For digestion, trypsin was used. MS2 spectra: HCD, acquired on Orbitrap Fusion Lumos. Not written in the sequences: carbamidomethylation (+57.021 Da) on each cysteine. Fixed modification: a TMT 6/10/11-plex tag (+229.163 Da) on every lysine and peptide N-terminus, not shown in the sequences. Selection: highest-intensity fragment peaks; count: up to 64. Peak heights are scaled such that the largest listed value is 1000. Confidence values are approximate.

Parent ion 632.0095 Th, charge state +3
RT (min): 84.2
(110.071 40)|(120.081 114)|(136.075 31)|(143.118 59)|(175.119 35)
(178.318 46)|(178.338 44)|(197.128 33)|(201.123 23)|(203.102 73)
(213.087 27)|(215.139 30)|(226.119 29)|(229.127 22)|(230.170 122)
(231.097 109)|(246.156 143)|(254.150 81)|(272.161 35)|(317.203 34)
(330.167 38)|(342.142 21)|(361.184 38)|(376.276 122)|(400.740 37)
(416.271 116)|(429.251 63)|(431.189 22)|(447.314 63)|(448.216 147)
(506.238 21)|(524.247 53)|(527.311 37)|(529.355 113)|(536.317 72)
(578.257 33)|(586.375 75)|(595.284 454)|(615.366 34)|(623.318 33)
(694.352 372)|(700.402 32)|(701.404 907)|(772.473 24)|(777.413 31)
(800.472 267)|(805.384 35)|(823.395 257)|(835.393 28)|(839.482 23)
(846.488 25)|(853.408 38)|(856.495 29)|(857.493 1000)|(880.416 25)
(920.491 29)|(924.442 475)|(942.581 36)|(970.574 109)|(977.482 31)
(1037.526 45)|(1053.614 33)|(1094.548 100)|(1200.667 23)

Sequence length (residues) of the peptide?
Residue count: 16.

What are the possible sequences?
SVLGDVGITEVFSDRA (confident)

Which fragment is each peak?
- 120.081: imm. F
- 197.128: internal IT-H2O
- 203.102: internal TE-CO
- 213.087: internal TE-H2O
- 215.139: internal IT
- 229.127: y2-NH3
- 230.170: intact tag
- 231.097: internal TE
- 246.156: y2
- 254.150: internal GIT-H2O
- 272.161: internal GIT
- 317.203: b1
- 330.167: internal TEV
- 361.184: y3
- 416.271: b2
- 431.189: y4-NH3
- 448.216: y4
- 506.238: internal FSDR
- 529.355: b3
- 578.257: y5-NH3
- 586.375: b4
- 595.284: y5
- 694.352: y6
- 701.404: b5
- 772.473: a6
- 800.472: b6
- 805.384: y7-H2O
- 823.395: y7
- 839.482: b7-H2O
- 857.493: b7
- 924.442: y8
- 942.581: a8
- 970.574: b8
- 1037.526: y9
- 1053.614: b9-H2O
- 1094.548: y10
- 1200.667: b10